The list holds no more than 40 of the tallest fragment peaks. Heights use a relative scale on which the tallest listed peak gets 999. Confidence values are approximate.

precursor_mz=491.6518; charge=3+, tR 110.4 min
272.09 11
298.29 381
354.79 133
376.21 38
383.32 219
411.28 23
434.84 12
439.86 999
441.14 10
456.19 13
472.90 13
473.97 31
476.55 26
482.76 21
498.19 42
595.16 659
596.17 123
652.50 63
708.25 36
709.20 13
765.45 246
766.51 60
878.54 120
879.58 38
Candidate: [TMT6plex]-LIPVILPPEPR - 0.99
Molecular formula: C68[13C]4H122N15[15N]O16
Theoretical neutral mass: 1471.9329 Da
Mass error: +0.4 ppm
Share of listed intensity explained: 95%
Protein match: Capping protein inhibiting regulator of actin like (Cracdl, E9Q3M9)
Location: 999-1009
Taxon: Mus musculus
Residues the ladder does not order: L1-V4, P8-E9, P10-R11
Annotation:
272.09 11 y2
298.29 381 y5(2+)
354.79 133 y6(2+)
376.21 38 unknown
383.32 219 b5(2+)
411.28 23 y7(2+)
434.84 12 unknown
439.86 999 b6(2+)
441.14 10 unknown
456.19 13 unknown
472.90 13 unknown
473.97 31 unknown
476.55 26 unknown
482.76 21 unknown
498.19 42 y4
595.16 659 y5
596.17 123 y5 isotope
652.50 63 b4
708.25 36 y6
709.20 13 y6 isotope
765.45 246 b5
766.51 60 b5 isotope
878.54 120 b6
879.58 38 b6 isotope

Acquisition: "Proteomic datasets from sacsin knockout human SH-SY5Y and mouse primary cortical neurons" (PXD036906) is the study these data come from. Sample species: Mus musculus. The peptides result from digestion with trypsin. Dissociation method: CID. MS2 resolution: low (0.5 m/z tolerance).